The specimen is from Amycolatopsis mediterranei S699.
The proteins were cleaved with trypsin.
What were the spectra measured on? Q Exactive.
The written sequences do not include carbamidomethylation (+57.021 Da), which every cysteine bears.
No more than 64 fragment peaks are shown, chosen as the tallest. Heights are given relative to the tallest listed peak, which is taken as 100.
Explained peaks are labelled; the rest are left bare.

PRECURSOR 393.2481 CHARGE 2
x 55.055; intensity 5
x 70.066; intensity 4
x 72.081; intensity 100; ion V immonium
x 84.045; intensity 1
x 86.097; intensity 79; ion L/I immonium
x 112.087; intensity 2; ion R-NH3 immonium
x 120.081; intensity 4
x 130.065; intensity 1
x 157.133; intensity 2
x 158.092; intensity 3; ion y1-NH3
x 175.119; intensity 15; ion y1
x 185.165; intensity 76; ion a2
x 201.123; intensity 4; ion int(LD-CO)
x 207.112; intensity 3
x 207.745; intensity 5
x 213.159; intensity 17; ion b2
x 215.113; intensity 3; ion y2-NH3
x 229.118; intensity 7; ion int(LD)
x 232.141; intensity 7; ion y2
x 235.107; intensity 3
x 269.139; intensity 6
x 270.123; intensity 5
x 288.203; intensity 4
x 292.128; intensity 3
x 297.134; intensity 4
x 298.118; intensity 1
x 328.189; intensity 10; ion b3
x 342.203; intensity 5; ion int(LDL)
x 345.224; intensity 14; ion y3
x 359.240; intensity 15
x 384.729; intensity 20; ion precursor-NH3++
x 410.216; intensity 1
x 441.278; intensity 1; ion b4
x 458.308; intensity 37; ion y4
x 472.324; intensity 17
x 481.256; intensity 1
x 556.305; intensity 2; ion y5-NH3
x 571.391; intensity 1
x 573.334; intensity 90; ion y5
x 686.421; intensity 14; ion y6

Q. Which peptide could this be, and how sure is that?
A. VLDLIGR, probability 0.95

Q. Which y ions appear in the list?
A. y1, y2, y3, y4, y5 and y6.